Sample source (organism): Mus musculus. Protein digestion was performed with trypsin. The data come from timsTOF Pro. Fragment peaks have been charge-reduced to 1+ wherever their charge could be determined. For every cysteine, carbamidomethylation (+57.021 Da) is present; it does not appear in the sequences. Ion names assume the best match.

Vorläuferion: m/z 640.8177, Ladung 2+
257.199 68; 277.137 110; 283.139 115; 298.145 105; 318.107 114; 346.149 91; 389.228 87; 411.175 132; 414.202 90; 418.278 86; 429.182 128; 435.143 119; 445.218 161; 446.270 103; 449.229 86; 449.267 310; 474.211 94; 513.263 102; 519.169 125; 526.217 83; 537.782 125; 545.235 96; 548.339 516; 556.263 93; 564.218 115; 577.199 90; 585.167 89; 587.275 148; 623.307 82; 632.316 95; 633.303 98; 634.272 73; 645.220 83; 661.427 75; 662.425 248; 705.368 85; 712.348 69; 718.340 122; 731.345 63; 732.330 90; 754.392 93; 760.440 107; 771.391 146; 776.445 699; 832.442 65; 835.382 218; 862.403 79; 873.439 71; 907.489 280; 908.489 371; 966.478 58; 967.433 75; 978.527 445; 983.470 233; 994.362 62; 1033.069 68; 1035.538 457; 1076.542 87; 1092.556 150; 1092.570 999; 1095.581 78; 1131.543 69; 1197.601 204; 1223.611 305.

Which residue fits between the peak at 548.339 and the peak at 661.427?
For a gap of 113.088, the match is leucine or isoleucine (L/I), with residue mass 113.084.

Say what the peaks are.
y4 at 449.267, y5 +V at 548.339, y6 +L at 661.427, y7 +D at 776.445, y8 +M at 907.489, y9 +A at 978.527, y10 +G at 1035.538, y11 +G at 1092.570, y12 +M at 1223.611, y2-H2O at 257.199, y11-H2O++ at 537.782

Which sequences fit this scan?
* GMGGAMDLVSSKK (99%)

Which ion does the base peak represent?
That peak, m/z 1092.570, is y11: the last 11 residues (GGAMDLVSSKK), charge 1+.

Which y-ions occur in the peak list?
y4, y5, y6, y7, y8, y9, y10, y11 and y12.